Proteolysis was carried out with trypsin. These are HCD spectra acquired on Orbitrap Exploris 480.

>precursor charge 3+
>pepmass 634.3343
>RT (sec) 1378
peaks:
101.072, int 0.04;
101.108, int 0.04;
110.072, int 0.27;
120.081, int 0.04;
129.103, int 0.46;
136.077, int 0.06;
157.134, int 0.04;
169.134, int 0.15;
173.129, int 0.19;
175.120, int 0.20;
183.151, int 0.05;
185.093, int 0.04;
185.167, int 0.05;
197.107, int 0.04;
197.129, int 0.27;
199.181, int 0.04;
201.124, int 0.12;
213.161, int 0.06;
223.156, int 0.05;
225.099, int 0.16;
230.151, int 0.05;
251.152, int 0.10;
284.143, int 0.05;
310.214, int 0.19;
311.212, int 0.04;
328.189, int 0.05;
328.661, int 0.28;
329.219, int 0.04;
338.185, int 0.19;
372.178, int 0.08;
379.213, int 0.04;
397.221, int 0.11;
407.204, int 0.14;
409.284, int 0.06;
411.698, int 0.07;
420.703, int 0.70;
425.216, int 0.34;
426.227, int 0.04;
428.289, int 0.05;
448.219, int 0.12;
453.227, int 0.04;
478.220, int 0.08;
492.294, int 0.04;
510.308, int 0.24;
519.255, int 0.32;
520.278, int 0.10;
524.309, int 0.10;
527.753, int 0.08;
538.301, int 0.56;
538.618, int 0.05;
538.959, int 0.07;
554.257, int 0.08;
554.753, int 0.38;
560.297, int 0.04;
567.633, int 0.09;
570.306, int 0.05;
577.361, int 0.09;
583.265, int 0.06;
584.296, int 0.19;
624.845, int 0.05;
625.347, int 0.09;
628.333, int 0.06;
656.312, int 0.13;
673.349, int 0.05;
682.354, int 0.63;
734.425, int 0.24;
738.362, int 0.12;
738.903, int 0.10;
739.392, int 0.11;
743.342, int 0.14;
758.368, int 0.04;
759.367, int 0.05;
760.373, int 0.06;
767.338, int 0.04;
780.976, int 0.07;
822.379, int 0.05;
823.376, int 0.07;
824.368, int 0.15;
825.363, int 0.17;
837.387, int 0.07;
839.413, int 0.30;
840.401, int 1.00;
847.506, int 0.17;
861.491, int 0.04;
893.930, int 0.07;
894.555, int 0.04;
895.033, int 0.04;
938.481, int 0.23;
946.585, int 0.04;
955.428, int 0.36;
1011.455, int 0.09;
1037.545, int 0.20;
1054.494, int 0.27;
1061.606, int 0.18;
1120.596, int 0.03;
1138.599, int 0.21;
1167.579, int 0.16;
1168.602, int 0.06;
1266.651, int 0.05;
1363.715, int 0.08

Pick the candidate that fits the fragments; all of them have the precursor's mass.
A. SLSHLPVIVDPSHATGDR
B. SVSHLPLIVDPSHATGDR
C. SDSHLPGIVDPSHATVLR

A
The counts of b and y ions that match are 26 for A, 19 for B and 1 for C.

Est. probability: 99%
Explained peaks:
ion	m/z
y8	840.401
y8++	420.703
y13++	682.354
b5	538.301
y9	955.428
b4	425.216
y5	519.255
y6++	328.661
y10	1054.494
imm. H	110.072
internal-PV	197.129
a5	510.308
b7	734.425
y1	175.120
y11++	584.296
internal-LSH	338.185
internal-LPV	310.214
a2	173.129
b10	1061.606
b8	847.506
internal-SH	225.099
y11	1167.579
internal-PV-CO	169.134
y7	743.342
b4-H2O	407.204
y6	656.312
y4	448.219
b2	201.124
a4	397.221
y14++	738.903
internal-HL	251.152
internal-PVIVD	524.309
y16+++	567.633
y9++	478.220
y10++	527.753
y7++	372.178
y13	1363.715
y8-H2O++	411.698
y8-NH3	823.376
internal-VI	213.161
parent-H2O+++	628.333
internal-PVIV	409.284
y13-H2O++	673.349
internal-HL-CO	223.156
y12	1266.651
internal-IVD	328.189
y8-H2O	822.379
y15+++	538.618
internal-VI-CO	185.167
b9	946.585
internal-SH-CO	197.107
internal-PS	185.093
Likely interfering peptide: KTVVTGVEMFR (2+, m/z 633.85): b2 230.151, b3 329.219, b4 428.289, y3 453.227, y6 738.362, y7 839.413, y8 938.481, y9 1037.545, y10 1138.599